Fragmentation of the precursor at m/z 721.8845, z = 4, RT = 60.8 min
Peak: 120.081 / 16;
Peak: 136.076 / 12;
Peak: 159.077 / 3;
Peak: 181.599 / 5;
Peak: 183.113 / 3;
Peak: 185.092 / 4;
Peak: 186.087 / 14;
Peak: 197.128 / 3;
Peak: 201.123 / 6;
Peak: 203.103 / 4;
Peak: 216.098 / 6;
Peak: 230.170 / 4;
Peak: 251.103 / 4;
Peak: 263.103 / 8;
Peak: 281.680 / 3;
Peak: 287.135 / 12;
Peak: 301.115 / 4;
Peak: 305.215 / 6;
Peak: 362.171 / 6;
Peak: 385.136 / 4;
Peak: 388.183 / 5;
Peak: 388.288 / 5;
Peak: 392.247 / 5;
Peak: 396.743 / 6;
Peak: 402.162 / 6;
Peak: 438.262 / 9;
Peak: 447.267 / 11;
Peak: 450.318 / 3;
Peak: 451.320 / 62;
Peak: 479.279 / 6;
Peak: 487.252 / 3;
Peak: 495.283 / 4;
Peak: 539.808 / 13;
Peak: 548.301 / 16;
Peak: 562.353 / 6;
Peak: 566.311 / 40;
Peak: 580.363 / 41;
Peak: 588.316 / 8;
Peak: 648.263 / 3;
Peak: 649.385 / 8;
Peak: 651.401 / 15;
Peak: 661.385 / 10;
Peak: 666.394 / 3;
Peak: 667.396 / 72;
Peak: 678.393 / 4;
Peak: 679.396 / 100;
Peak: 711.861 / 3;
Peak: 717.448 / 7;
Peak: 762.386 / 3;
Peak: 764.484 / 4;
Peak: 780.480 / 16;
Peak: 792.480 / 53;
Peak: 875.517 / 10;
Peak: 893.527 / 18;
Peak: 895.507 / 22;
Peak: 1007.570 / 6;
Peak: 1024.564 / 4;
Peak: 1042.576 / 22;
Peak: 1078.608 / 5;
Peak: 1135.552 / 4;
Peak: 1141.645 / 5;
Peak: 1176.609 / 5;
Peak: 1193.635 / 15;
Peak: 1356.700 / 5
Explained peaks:
120.081  immonium F
136.076  immonium Y
159.077  internal-TG
183.113  internal-SL-H2O
185.092  internal-TT-H2O
186.087  internal-NA
201.123  internal-SL
203.103  internal-TT
216.098  internal-TN
263.103  internal-FD
281.680  y2-H2O²⁺
287.135  internal-TNA
301.115  internal-NAD
305.215  intact tag
362.171  internal-VFD
388.183  internal-TTGQ
392.247  b1
402.162  internal-TNAD
451.320  y1
479.279  b2
548.301  b3-H2O
562.353  y2-H2O
566.311  b3
580.363  y2
649.385  y3-H2O
651.401  a4
661.385  b4-H2O
667.396  y3
679.396  b4
764.484  a5
780.480  y4
792.480  b5
875.517  b6-H2O
893.527  b6
895.507  y5
1007.570  b7
1024.564  y6-H2O
1042.576  y6
1078.608  b8
1141.645  y7
1176.609  b9-NH3
1193.635  b9
1356.700  b10
Best candidate: [TMTpro]-SSSLLTNADYTTGQVFDLSEK[TMTpro]
Confidence in the match: 0.99
Calculated mass: 2883.4999 Da
Error: +3.1 ppm
Share of listed intensity explained: 86%
Backbone bonds with an ion: 17 of 20
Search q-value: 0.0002
From protein: COP9 signalosome complex subunit 5 (Cops5, O35864)
Protein positions: 252-272
Residues whose order the peaks leave open: T11-Q14

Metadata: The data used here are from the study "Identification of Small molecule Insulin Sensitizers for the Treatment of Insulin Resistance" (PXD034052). Sample species: Mus musculus. Reduction, alkylation, SP3 cleanup, trypsin/Lys-C digestion, TMTpro-16plex labelling, pooling, basic pH reverse-phase fractionation (24 fractions, 12 analysed), stage-tip desalting, LC-MS/MS on Orbitrap Eclipse. Sample conditions: multiplex: pooled TMTpro-16plex channels of mixed experimental conditions. Protease used: trypsin. MS/MS on Orbitrap Eclipse, fragmentation by HCD.